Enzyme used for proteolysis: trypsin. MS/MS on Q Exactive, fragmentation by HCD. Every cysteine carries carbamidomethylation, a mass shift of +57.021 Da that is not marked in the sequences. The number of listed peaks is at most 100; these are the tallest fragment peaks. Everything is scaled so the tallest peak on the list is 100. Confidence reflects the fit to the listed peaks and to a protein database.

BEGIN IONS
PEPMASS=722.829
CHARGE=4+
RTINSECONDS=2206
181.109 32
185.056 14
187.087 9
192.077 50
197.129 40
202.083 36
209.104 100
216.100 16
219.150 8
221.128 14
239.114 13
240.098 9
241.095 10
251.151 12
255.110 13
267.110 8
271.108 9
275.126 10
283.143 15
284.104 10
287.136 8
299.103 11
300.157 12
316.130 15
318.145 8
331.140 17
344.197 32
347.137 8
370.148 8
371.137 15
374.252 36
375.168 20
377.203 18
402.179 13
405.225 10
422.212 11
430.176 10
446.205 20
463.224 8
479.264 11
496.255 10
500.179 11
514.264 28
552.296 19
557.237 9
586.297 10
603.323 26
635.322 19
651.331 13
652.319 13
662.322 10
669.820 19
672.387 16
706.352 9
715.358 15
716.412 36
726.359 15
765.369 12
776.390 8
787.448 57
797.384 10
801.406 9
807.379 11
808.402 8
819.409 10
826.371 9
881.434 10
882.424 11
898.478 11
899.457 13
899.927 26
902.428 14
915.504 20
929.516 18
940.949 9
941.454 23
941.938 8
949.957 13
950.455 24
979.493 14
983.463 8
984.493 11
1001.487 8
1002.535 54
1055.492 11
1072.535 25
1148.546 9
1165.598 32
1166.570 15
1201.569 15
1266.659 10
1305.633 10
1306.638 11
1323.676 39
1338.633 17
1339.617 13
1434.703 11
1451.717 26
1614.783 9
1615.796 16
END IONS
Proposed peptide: SNWEAGN(-17.03)TFTCSVLHEGLHNHHTEK
How sure: 50%
Next best: SN(-17.03)WEAGNTFTCSVLHEGLHNHHTEK - 5%
Precursor neutral mass: 2887.287 Da
Fragment annotation, assuming the first:
y3 377.203
y4 514.264
y5 651.331
y6 765.369
y7 902.428
y9 1072.535
y10 1201.569
y11 1338.633
y11 2+ 669.820
y12 1451.717
y12 2+ 726.359
y14 2+ 819.409
y16 2+ 949.957
b2 202.083
y4-H2O 496.255
y9-NH3 1055.492
y12-NH3 1434.703
y16-H2O 2+ 940.949
y16-NH3 2+ 941.454
b2-NH3 185.056
b3-H2O 370.148
b3-NH3 371.137
b4-NH3 500.179
internal-EGL 300.157
internal-CSV 347.137
internal-NWE 430.176
internal-VLHE 479.264
y16 2+ iso1 950.455